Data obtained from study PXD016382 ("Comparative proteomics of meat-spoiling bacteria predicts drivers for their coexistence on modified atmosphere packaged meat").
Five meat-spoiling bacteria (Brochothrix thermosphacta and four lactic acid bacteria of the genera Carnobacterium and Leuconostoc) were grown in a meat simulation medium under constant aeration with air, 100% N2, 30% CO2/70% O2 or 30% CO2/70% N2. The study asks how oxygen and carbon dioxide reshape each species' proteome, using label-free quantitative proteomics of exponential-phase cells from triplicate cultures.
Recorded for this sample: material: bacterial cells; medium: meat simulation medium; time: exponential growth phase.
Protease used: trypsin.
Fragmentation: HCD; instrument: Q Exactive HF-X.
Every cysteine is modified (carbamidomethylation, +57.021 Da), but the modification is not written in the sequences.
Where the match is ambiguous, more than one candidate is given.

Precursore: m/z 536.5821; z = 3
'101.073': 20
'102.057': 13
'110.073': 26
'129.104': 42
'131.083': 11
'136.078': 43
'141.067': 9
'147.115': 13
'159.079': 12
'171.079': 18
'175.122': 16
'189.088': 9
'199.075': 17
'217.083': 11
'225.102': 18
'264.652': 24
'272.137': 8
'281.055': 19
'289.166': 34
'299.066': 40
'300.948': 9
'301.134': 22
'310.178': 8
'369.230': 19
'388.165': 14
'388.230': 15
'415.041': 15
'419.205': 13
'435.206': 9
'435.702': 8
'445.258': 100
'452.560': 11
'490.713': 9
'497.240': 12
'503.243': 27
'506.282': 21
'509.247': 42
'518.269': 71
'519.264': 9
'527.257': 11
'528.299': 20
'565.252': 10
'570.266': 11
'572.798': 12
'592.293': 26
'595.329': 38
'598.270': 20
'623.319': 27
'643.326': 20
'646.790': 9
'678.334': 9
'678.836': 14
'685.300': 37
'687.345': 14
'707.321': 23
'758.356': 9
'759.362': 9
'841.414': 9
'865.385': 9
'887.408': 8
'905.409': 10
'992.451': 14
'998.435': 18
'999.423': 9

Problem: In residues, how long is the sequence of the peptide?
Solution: Its length is 14 residues.

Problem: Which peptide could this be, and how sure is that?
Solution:
- ESVYHSPTDM[Oxidation]GVNR (secure, 99%)

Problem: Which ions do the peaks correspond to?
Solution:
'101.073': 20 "none"
'102.057': 13 "a1"
'110.073': 26 "imm. H"
'129.104': 42 "none"
'131.083': 11 "none"
'136.078': 43 "imm. Y"
'141.067': 9 "none"
'147.115': 13 "none"
'159.079': 12 "none"
'171.079': 18 "none"
'175.122': 16 "y1"
'189.088': 9 "a2"
'199.075': 17 "b2-H2O"
'217.083': 11 "b2"
'225.102': 18 "none"
'264.652': 24 "none"
'272.137': 8 "y2-NH3"
'281.055': 19 "none"
'289.166': 34 "y2"
'299.066': 40 "none"
'300.948': 9 "none"
'301.134': 22 "none"
'310.178': 8 "none"
'369.230': 19 "none"
'388.165': 14 "int. YHS"
'388.230': 15 "y3"
'415.041': 15 "none"
'419.205': 13 "none"
'435.206': 9 "none"
'435.702': 8 "none"
'445.258': 100 "y4"
'452.560': 11 "none"
'490.713': 9 "none"
'497.240': 12 "none"
'503.243': 27 "none"
'506.282': 21 "none"
'509.247': 42 "none"
'518.269': 71 "none"
'519.264': 9 "none"
'527.257': 11 "none"
'528.299': 20 "none"
'565.252': 10 "y10^2"
'570.266': 11 "none"
'572.798': 12 "none"
'592.293': 26 "y5"
'595.329': 38 "none"
'598.270': 20 "b5-H2O"
'623.319': 27 "none"
'643.326': 20 "none"
'646.790': 9 "y11^2"
'678.334': 9 "none"
'678.836': 14 "none"
'685.300': 37 "b6-H2O"
'687.345': 14 "none"
'707.321': 23 "y6"
'758.356': 9 "none"
'759.362': 9 "none"
'841.414': 9 "none"
'865.385': 9 "none"
'887.408': 8 "y8-H2O"
'905.409': 10 "y8"
'992.451': 14 "y9"
'998.435': 18 "b9-H2O"
'999.423': 9 "none"

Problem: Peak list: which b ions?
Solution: b2.

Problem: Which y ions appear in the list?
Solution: y1, y2, y3, y4, y5, y6, y8, y9, y10 and y11.